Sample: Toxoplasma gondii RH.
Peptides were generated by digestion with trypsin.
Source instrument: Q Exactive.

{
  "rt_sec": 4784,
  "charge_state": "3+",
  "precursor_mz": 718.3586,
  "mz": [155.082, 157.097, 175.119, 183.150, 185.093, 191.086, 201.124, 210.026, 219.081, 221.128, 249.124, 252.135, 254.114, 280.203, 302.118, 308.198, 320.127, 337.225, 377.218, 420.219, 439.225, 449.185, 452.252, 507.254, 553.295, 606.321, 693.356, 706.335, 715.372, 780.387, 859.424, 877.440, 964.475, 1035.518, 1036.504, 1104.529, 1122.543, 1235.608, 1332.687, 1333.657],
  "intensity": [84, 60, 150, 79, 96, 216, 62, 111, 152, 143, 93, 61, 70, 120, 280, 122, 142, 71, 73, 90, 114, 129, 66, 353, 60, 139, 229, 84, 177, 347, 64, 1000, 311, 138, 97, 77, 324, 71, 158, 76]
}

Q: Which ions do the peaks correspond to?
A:
| m/z | ion |
|---|---|
| 175.119 | y1 |
| 420.219 | y4 |
| 507.254 | y5 |
| 606.321 | y6 |
| 693.356 | y7 |
| 780.387 | y8 |
| 877.440 | y9 |
| 439.225 | y9^2 |
| 964.475 | y10 |
| 1035.518 | y11 |
| 1122.543 | y12 |
| 1332.687 | y14 |
| 715.372 | y15^2 |
| 219.081 | b2 |
| 320.127 | b3 |
| 859.424 | y9-H2O |
| 1104.529 | y12-H2O |
| 302.118 | b3-H2O |
| 449.185 | b4-H2O |
| 706.335 | b7-H2O |
| 191.086 | a2 |
| 155.082 | internal-GP |
| 157.097 | internal-SP-CO |
| 185.093 | internal-SP |
| 201.124 | internal-LS |
| 221.128 | internal-TF-CO |
| 249.124 | internal-TF |
| 252.135 | internal-GPP |
| 308.198 | internal-PPI |

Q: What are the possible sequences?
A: SMTFLSGPPISASPSSVSSSAR
Chance of being right: 99%

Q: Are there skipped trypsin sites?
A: None.

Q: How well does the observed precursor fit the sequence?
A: Using the theoretical m/z of 718.3563, one obtains an error of +3.2 ppm.

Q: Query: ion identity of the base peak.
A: You are looking at y9 at m/z 877.440, which corresponds to the last 9 residues (PSSVSSSAR), charge 1+.

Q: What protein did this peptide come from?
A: Acetyl-CoA carboxylase ACC1 (TGVEG_221320, B9QH60), residues 207 to 228 (not unique: other genes encoding it, 1).